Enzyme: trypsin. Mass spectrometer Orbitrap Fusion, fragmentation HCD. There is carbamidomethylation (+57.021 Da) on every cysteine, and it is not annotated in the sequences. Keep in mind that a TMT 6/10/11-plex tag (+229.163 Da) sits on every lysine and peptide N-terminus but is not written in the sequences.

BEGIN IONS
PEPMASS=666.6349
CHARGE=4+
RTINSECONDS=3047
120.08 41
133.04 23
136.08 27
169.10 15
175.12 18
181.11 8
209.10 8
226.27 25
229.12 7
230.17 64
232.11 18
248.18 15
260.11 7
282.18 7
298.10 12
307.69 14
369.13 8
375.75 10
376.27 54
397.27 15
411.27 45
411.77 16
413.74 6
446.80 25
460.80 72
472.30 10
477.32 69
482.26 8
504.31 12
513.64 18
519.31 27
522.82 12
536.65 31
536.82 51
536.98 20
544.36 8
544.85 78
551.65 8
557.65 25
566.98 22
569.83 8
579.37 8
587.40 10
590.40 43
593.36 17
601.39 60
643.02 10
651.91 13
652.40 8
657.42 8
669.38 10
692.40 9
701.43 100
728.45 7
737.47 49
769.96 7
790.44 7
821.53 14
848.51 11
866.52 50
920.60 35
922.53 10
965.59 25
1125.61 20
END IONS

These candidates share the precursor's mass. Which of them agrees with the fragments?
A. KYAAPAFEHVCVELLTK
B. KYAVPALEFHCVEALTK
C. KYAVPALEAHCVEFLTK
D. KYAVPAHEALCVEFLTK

C, namely KYAVPALEAHCVEFLTK. Matched b and y ions: 6 for A, 10 for B, 19 for C and 17 for D.

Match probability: 99%
Annotated peaks:
  701.43 b9++
  544.85 b6++
  460.80 b4++
  477.32 y2
  230.17 tag ion
  601.39 b7++
  376.27 y1
  866.52 y5
  737.47 y4
  411.27 b3++
  590.40 y3
  120.08 immonium F
  920.60 b4
  136.08 immonium Y
  965.59 y6
  133.04 immonium C(cam)
  566.98 b11+++
  1125.61 y7
  513.64 b10+++
  232.11 internal CV-CO
  169.10 internal PA
  821.53 b3
  298.10 internal HC
  848.51 y5-H2O
  643.02 b13+++
  375.75 b2++
  181.11 internal AH-CO
  209.10 internal AH
  482.26 internal PALEA
  369.13 internal AHC
  229.12 internal VE
  769.96 b10++
  282.18 internal PAL
  260.11 internal CV